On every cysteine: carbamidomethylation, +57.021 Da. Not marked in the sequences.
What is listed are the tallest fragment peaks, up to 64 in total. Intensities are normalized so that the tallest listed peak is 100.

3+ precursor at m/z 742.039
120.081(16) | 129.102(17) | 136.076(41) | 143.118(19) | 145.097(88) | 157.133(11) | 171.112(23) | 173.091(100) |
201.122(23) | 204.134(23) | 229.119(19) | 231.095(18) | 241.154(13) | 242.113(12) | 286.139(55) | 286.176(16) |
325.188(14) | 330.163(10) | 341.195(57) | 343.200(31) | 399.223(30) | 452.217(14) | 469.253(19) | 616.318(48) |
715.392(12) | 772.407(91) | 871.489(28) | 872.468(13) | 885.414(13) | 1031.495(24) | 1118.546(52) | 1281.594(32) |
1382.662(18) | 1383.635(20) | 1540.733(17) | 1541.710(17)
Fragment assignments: F immonium at 120.081, y1-18 at 129.102, Y immonium at 136.076, internal-IG-28 at 143.118, a2 at 145.097, internal-IG at 171.112, b2 at 173.091, internal-ID-28 at 201.122, y2 at 204.134, internal-ID at 229.119, internal-GID at 286.139, b3 at 286.176, b4-18 at 325.188, y3 at 341.195, b4 at 343.200, internal-IGID at 399.223, y4-17 at 452.217, y4 at 469.253, y5 at 616.318, y6 at 715.392, y7 at 772.407, y8 at 871.489, y9 at 1031.495, y10 at 1118.546, y11 at 1281.594, y12 at 1382.662, y14 at 1540.733
Best match: TAIGIDLGTTYSCVGVFQHGK (very strong)
Molecular formula: C98H154N26O31S | Matched intensity: 88% | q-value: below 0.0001 | Source protein: Heat shock 70 kDa protein 1B (Hspa1b, P0DMW1) | Protein positions: 5-25 | Precursor neutral mass: 2223.095 Da | Residues the ladder does not order: T1-A2, I5-L7, G8-T9, G20-K21

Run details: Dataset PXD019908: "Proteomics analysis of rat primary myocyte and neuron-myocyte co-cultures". The sample material stems from Rattus norvegicus. The protease here was trypsin. MS/MS acquired on Q Exactive.